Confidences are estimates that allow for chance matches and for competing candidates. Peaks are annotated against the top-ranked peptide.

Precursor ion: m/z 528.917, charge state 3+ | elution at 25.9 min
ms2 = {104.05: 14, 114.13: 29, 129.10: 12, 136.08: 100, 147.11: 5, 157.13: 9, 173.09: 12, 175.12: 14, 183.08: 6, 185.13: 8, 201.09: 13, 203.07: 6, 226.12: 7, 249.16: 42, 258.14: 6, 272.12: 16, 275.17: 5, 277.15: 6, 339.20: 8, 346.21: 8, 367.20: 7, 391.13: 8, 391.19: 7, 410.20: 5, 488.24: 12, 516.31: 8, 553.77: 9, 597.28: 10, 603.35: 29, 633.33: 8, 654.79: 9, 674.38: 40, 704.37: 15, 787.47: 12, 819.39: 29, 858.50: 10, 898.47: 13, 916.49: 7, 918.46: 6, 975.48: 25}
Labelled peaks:
175.12  y(1)+
391.19  y(3)+
633.33  y(5)+
704.37  y(6)+
819.39  y(7)+
410.20  y(7)++
918.46  y(8)+
975.48  y(9)+
488.24  y(9)++
553.77  y(10)++
597.28  y(11)++
654.79  y(12)++
277.15  b(2)+
249.16  a(2)+
203.07  int DS
391.13  int DSMG
104.05  Imm-M
136.08  Imm-Y
Best hit: YLDSMGVDANKTDR 99%
Molecular formula: C65H105N19O25S | Bonds covered: 10 of 13 | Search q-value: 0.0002 | Order not fixed by the main ion series: Y1-L2, N10-K11, T12-D13
Another precursor seems to contribute: EAALASGLAQK [z=2] - y(1)+ 147.11, b(2)+ 201.09, b(3)+ 272.12, y(2)+ 275.17, y(3)+ 346.21, y(5)+ 516.31, y(6)+ 603.35, y(7)+ 674.38, y(8)+ 787.47, y(9)+ 858.50

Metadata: Protease used: trypsin. Data were collected on Q Exactive HF.